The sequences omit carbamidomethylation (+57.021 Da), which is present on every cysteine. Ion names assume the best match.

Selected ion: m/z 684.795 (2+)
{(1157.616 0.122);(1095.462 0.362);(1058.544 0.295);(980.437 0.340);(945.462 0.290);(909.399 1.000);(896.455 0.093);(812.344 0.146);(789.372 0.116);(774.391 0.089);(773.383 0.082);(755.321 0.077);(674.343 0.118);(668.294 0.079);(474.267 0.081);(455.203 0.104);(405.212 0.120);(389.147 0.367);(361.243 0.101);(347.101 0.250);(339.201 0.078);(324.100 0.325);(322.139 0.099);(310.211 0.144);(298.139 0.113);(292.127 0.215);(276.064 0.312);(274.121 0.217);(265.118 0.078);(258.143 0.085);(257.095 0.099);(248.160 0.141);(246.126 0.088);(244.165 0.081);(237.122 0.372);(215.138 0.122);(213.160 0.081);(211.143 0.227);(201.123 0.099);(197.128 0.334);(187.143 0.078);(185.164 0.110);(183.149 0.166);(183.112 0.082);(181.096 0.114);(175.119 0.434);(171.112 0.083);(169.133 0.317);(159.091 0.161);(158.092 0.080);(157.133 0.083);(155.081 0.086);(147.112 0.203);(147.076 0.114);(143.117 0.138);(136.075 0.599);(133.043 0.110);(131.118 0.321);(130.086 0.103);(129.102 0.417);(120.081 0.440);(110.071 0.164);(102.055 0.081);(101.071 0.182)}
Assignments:
909.399 y7
120.081 Imm-F
175.119 y1
389.147 b3
1095.462 y9
980.437 y8
347.101 CDA internal
274.121 b2
159.091 Imm-W
812.344 y6
133.043 Imm-C(cam)
455.203 y7++
246.126 a2
158.092 y1-NH3
668.294 y4
755.321 y5
Peptide candidates:
1) ICDAPGSWFCR (99%)
Modifications: only the fixed ones
Theoretical neutral mass: 1367.5751 Da
Share of listed intensity explained: 35%
Bond coverage: 7 of 10
Protein: dolichyl-diphosphooligosaccharide--protein glycotransferase (PHATRDRAFT_55198, B7GE39)
Species: Phaeodactylum tricornutum
Order not shown by the fragments: I1-C2, W8-C10

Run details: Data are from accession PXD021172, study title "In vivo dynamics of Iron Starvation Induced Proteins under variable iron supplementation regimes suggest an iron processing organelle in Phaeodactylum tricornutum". Taxon: Phaeodactylum tricornutum. The sample: material: cells. Proteolysis: trypsin. The data come from Q Exactive Plus.